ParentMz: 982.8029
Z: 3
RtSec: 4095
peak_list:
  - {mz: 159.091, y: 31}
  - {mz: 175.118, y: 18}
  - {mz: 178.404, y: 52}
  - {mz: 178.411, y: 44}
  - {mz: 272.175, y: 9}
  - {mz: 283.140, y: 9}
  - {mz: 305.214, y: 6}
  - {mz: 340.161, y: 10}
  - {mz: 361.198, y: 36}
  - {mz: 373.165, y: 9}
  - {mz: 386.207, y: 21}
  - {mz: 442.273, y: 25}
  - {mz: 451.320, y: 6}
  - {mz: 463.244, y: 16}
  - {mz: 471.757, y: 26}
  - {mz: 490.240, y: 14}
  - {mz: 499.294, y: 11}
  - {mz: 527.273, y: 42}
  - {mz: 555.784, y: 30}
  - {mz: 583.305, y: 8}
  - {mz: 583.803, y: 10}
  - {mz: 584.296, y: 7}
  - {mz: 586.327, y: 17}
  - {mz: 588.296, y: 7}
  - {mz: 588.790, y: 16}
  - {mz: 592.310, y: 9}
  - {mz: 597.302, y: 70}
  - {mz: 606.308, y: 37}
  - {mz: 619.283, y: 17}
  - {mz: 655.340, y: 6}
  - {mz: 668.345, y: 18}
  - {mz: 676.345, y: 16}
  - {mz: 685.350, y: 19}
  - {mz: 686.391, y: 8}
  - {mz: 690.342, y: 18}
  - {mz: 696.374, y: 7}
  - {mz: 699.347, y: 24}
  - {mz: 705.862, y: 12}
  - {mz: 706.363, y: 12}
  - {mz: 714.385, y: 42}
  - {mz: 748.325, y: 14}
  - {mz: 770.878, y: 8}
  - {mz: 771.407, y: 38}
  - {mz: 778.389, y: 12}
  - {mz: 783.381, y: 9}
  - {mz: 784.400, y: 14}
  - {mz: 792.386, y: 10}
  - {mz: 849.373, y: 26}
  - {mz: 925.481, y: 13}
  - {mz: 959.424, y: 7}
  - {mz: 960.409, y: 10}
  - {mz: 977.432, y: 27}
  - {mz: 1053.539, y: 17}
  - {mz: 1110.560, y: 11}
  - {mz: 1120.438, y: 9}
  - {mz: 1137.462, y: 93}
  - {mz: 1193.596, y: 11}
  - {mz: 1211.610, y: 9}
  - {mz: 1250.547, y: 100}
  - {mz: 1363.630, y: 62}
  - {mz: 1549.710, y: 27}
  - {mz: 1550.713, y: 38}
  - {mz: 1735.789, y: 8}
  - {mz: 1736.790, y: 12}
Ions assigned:
- 175.118: y1
- 361.198: y2
- 490.240: y3
- 619.283: y4
- 748.325: y5
- 849.373: y6
- 977.432: y7
- 1137.462: y8
- 1250.547: y9
- 1363.630: y10
- 1549.710: y11
- 1735.789: y12
- 442.273: b1
- 499.294: b2
- 586.327: b3
- 714.385: b4
- 771.407: b5
- 386.207: b5^2+
- 925.481: b7
- 463.244: b7^2+
- 1053.539: b8
- 527.273: b8^2+
- 1110.560: b9
- 555.784: b9^2+
- 1211.610: b10
- 606.308: b10^2+
- 699.347: b11^2+
- 792.386: b12^2+
- 959.424: y7-H2O
- 960.409: y7-NH3
- 1120.438: y8-NH3
- 696.374: b4-H2O
- 1193.596: b10-H2O
- 597.302: b10-H2O^2+
- 690.342: b11-H2O^2+
- 783.381: b12-H2O^2+
- 686.391: a4
- 283.140: QGP internal
- 340.161: QGPG internal
- 373.165: WW internal
- 159.091: immonium W
- 305.214: intact tag
- 1550.713: y11 iso1
- 1736.790: y12 iso1
Top hit: [TMTpro]-HGSQGPGQGTWWLLC[Carbamidomethyl]QTEEEWR
Posterior probability: 99%
Runners-up: -
Elemental formula: C124[13C]7H189N35[15N]2O39S; Intensity explained: 78%; From protein: Chromatin remodeling regulator CECR2 (CECR2, Q9BXF3); Organism: Homo sapiens; Stretches of unproven order: P6-G7

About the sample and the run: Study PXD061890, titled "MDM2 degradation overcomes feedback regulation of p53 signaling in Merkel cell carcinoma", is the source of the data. organism=Homo sapiens. Enzyme used for proteolysis: trypsin. Recorded with HCD fragmentation (instrument: Orbitrap Fusion Lumos).